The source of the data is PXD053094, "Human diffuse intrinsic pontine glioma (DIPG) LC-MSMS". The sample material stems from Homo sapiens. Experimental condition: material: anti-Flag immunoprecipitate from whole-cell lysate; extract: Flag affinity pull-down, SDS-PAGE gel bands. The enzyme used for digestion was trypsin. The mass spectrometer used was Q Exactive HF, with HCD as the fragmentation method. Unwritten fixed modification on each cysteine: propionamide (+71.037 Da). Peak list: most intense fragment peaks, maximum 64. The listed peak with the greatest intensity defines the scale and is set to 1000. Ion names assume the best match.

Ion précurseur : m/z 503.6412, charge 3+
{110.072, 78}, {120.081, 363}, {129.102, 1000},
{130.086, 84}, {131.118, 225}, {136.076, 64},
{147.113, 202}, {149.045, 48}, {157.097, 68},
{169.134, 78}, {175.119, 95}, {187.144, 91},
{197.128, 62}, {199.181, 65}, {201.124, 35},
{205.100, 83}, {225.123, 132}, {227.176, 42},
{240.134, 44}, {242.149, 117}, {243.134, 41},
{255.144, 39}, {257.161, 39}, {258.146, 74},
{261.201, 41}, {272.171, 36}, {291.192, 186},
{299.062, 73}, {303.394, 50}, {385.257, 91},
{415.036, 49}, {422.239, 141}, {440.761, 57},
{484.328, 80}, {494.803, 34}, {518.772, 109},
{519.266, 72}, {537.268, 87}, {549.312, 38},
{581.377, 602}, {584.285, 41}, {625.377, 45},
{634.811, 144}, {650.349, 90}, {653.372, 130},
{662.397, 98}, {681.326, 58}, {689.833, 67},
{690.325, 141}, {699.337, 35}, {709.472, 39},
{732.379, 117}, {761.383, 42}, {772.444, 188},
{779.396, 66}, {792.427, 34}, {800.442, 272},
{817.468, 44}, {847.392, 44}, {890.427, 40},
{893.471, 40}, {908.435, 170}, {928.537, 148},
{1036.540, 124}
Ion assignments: 120.08: imm(F), 175.12: y(1), 255.14: y(2)-NH3, 272.17: y(2), 291.19: y(5)++, 385.26: y(3), 484.33: y(4), 581.38: y(5), 625.38: a(7), 653.37: b(7), 709.47: y(6), 772.44: a(8), 800.44: b(8), 928.54: b(9)
Putative IDs:
- GAVRPTAFKPVLPR (confidence 99%)
Molecular formula: C70H117N21O16 | Backbone bonds with an ion: 7 of 13 | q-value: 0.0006 | Protein match: Leucine zipper putative tumor suppressor 1 (LZTS1, Q9Y250) | Position in protein: 120-133 | Species: Homo sapiens | Precursor neutral mass: 1507.902 Da